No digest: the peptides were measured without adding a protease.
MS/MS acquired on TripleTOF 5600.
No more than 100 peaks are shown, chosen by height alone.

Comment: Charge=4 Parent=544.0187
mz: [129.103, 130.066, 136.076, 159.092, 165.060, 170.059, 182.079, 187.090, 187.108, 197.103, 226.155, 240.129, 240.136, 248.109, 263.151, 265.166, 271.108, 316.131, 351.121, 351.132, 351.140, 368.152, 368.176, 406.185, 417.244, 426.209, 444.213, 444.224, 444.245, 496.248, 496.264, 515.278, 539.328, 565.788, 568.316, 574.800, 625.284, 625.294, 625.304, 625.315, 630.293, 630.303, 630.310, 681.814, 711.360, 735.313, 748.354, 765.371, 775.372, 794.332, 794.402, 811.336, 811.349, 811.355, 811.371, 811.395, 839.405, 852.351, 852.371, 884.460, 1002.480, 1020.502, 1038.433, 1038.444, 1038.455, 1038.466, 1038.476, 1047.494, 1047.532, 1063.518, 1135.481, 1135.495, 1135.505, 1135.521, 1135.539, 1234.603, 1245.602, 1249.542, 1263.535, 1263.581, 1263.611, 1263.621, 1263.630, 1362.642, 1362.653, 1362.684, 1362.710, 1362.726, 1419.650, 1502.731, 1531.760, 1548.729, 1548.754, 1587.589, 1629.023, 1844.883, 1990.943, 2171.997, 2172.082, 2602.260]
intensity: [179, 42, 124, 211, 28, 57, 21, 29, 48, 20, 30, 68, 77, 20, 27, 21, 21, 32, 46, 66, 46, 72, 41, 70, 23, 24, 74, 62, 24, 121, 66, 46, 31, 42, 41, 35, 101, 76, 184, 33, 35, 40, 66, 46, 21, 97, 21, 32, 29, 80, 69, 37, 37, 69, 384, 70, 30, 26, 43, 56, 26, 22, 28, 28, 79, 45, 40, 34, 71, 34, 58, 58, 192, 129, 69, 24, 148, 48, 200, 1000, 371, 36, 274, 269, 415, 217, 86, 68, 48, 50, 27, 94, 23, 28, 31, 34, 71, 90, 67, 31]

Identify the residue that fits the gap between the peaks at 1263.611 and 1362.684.
Here the gap is 99.073, a match for valine (V) with its residue mass of 99.068.

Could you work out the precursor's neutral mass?
With 1.00728 as the proton mass, (m/z − 1.00728) × 4 = 2172.046 Da.

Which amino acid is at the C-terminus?
Tyrosine [Y].

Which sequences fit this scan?
- KPWGRTASYTDVWEKWY, probability 99%

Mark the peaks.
{"811.37": "y5", "1263.61": "b11", "1362.68": "b12", "159.09": "imm(W)", "1245.60": "b11-H2O", "136.08": "imm(Y)", "496.25": "y3", "1548.73": "y12", "794.33": "y5-NH3", "625.29": "y4", "368.15": "y2", "1047.53": "b9", "406.19": "y5++", "444.22": "internal WEK", "884.46": "b8", "565.79": "b10-H2O++", "630.30": "internal WEKW", "574.80": "b10++", "839.41": "b14++", "226.16": "b2", "1531.76": "b13-NH3", "426.21": "internal WEK-H2O", "1548.75": "b13", "182.08": "y1"}

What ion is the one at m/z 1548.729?
The m/z 1548.729 peak is y12, meaning the last 12 residues (TASYTDVWEKWY), charge 1+.

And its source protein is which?
Glycosyltransferase 8 domain-containing protein 1 (GLT8D1, Q68CQ7), residues 334 to 350.

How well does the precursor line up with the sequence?
The calculated value is m/z 544.0180, and the resulting error is +1.3 ppm.

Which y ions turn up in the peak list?
y1, y2, y3, y4, y5 and y12.